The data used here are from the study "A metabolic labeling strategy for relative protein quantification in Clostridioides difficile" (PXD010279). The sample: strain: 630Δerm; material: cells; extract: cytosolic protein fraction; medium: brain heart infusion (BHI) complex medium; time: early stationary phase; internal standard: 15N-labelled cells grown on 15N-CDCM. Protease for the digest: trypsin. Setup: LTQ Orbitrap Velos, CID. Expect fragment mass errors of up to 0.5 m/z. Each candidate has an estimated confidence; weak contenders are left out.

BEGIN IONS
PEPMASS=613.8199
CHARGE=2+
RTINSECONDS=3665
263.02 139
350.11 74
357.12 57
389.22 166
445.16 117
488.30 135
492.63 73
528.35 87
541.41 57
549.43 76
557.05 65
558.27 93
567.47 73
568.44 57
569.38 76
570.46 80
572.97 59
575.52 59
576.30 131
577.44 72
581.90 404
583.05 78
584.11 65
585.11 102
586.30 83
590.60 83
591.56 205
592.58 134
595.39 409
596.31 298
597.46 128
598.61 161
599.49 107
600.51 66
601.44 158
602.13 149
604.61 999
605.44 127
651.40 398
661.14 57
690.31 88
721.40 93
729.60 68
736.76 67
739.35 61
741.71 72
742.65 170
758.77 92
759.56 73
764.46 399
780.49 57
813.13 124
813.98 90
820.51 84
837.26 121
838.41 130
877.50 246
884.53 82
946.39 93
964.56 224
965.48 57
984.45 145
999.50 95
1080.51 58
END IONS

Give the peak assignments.
y3 +IEK at 389.22, y4 +V at 488.30, y5 +Y at 651.40, y6 +L at 764.46, y7 +L at 877.50, y8 +S at 964.56, b2 +M(+15.99)D at 263.02, b3 +S at 350.11, b5 +LL at 576.30, b6 +Y at 739.35, b7 +V at 838.41, b9 +IE at 1080.51, b4-18 at 445.16, b5-18 at 558.27, b6-18 at 721.40, p-18^2 at 604.61, y8 isotope at 965.48

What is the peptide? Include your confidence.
{"M(+15.99)DSLLYVIEK": "99%"}

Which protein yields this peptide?
glutamine synthetase (glnA, Q18BL0), residues 1 to 10.